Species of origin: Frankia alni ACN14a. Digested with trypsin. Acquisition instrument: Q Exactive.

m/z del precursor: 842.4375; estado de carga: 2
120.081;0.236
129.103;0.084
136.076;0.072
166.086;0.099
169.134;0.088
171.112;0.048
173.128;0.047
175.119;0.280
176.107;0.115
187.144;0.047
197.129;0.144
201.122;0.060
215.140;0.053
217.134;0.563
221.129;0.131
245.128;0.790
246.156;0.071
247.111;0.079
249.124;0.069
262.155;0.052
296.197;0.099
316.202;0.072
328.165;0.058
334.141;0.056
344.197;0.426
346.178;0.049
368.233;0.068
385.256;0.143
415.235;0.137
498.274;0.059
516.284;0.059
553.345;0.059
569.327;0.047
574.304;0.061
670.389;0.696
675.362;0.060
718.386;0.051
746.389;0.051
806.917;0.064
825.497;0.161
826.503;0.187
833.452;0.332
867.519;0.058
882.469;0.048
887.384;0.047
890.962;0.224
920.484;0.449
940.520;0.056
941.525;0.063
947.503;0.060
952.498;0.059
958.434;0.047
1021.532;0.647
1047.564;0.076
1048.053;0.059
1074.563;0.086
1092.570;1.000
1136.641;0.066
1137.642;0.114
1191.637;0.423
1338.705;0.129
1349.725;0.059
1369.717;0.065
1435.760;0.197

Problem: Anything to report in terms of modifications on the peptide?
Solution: Modifications to report: none.

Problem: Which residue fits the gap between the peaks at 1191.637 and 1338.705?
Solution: Taking the difference yields 147.068, in agreement with phenylalanine (F), residue mass 147.068.

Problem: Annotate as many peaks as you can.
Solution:
| m/z | ion |
|---|---|
| 175.119 | y1 +R |
| 385.256 | y3 +PL |
| 670.389 | y6 +PST |
| 833.452 | y7 +Y |
| 920.484 | y8 +S |
| 1021.532 | y9 +T |
| 1092.570 | y10 +A |
| 1191.637 | y11 +V |
| 1338.705 | y12 +F |
| 1435.760 | y13 +P |
| 718.386 | y13^2 |
| 249.124 | b2 +FT |
| 346.178 | b3 +P |
| 368.233 | y3-NH3 |
| 1074.563 | y10-H2O |
| 328.165 | b3-H2O |
| 574.304 | b5-H2O |
| 746.389 | b7-H2O |
| 221.129 | a2 |
| 171.112 | internal VA |
| 217.134 | internal PF-CO |
| 245.128 | internal PF |
| 344.197 | internal PFV |
| 415.235 | internal PFVA |
| 516.284 | internal PFVAT |
| 120.081 | Imm-F |
| 136.076 | Imm-Y |

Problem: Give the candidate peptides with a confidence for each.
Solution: FTPFVATSYPSTPLR
Est. probability: 99%
Other candidates: -
Further peaks fit a co-eluting peptide: VM[Oxidation]SPDPVDPAALAGLGR [z=2] - b2 247.111, b3 334.141, y9 825.497, y10 940.520, y12 1136.641